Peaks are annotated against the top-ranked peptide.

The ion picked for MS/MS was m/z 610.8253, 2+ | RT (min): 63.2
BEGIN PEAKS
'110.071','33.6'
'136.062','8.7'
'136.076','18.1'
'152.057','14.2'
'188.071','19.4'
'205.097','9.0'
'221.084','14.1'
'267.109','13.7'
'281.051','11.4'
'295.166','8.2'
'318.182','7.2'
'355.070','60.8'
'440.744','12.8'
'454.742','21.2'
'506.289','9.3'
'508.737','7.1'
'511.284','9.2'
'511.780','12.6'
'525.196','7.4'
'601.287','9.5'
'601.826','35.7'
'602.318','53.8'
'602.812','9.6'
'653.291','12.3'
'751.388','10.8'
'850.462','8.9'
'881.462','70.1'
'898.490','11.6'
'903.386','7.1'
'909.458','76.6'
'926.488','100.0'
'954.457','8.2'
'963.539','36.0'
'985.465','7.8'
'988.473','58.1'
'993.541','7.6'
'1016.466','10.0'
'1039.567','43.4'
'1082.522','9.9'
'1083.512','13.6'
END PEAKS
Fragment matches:
926.488,b7
909.458,b7-NH3
602.318,precursor-NH3^2
1039.567,b8
963.539,y7
601.826,precursor-H2O^2
110.071,Imm-H
454.742,b7-H2O^2
136.076,Imm-Y
511.780,b8-NH3^2
898.490,a7
751.388,y5
511.284,b8-H2O^2
850.462,y6
295.166,y2
ID: QELVRYHIY
ID confidence: confident
PTMs: none; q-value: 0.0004; From protein: Stabilin-1 (STAB1, Q9NY15); Residues: 571-579; Species: Homo sapiens; Order taken from the database: Q1-E2, R5-H7
Probable second peptide in the scan: HEEEKSYLW (2+, m/z 610.78): y1 205.097, b2 267.109, y2 318.182, b4 525.196, b5 653.291, b7 903.386, y7 954.457, b8 1016.466

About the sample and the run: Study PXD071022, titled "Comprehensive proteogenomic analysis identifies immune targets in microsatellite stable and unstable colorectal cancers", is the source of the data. The biological material was derived from Homo sapiens. Experimental condition: material: primary tumor tissue (rectum); clinical group: rectum adenocarcinoma; extract: HLA class I peptides (W6/32 immunoprecipitation). Digestion enzyme: none used. These spectra were measured on Orbitrap Ascend.